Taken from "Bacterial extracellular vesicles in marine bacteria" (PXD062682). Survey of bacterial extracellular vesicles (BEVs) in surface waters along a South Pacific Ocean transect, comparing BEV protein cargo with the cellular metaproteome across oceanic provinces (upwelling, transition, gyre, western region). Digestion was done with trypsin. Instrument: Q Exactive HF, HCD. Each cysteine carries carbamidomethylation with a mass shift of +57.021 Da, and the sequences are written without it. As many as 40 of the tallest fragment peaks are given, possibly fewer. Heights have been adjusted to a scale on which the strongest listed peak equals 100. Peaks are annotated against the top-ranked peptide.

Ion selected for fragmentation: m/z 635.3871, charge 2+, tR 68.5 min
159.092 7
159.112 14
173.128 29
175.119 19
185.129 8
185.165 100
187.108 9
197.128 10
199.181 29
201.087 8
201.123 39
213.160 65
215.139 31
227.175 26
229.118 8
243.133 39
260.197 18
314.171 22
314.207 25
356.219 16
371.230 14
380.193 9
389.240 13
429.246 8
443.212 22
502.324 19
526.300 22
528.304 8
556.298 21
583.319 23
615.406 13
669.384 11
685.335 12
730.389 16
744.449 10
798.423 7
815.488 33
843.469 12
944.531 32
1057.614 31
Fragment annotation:
m/z 260.197: y2
m/z 389.240: y3
m/z 502.324: y4
m/z 615.406: y5
m/z 744.449: y6
m/z 815.488: y7
m/z 944.531: y8
m/z 1057.614: y9
m/z 213.160: b2
m/z 371.230: y3-H2O
m/z 185.165: a2
m/z 199.181: LL-CO internal
m/z 201.087: EA internal
m/z 215.139: LE-CO internal
m/z 227.175: LL internal
m/z 243.133: LE internal
m/z 314.171: LEA internal
m/z 356.219: LLE internal
m/z 443.212: LEAE internal
Peptide candidates:
1. VLLEAEILELK, 99%
Molecular formula: C59H104N12O18
Calculated monoisotopic mass: 1268.7592 Da
Backbone bonds with an ion: 8 of 10
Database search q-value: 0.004